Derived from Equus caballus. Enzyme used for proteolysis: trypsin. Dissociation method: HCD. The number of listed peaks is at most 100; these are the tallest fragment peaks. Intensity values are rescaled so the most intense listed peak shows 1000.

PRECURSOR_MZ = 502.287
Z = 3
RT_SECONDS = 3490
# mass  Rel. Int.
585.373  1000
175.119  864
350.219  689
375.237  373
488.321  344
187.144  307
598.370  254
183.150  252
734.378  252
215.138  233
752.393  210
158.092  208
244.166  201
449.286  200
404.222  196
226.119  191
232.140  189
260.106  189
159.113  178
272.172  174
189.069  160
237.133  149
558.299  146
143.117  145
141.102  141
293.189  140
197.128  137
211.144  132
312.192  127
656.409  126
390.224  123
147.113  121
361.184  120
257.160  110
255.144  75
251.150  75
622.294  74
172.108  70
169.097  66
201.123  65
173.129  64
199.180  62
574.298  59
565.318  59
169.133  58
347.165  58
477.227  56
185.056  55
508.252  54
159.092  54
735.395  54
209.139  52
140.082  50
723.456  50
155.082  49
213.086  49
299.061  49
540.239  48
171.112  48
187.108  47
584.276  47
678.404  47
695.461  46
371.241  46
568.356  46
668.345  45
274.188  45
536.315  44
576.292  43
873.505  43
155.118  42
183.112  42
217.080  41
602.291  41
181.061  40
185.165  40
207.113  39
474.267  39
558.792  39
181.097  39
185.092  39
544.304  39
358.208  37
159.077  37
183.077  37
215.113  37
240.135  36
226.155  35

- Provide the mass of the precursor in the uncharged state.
  Mass (neutral) 1503.839 Da, computed as (m/z − 1.00728) × 3.

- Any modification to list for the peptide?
  No reportable modification.

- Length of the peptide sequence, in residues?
  14 residues.

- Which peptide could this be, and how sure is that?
  1. VLHVSESPAPLTVR [very high, 99%]

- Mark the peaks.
  y1 +R 175.119
y2 +V 274.188
y3 +T 375.237
y4 +L 488.321
y5 +P 585.373
y5++ 293.189
y6 +A 656.409
b3 +VLH 350.219
b4 +V 449.286
b5 +S 536.315
b7 +ES 752.393
y1-NH3 158.092
y2-NH3 257.160
y3-NH3 358.208
b7-H2O 734.378
a2 185.165
int. PA-CO 141.102
int. VS-CO 159.113
int. PA 169.097
int. TV-CO 173.129
int. TV-H2O 183.112
int. PL-CO 183.150
int. SP 185.092
int. VS 187.108
int. LT-CO 187.144
int. LT-H2O 197.128
int. TV 201.123
int. HV-CO 209.139
int. PL 211.144
int. LT 215.138
int. SE 217.080
int. HV 237.133
int. LH 251.150
int. PLT 312.192

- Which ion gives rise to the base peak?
  m/z: 585.373 | Ion: y5 | Description: the last 5 residues (PLTVR), charge 1+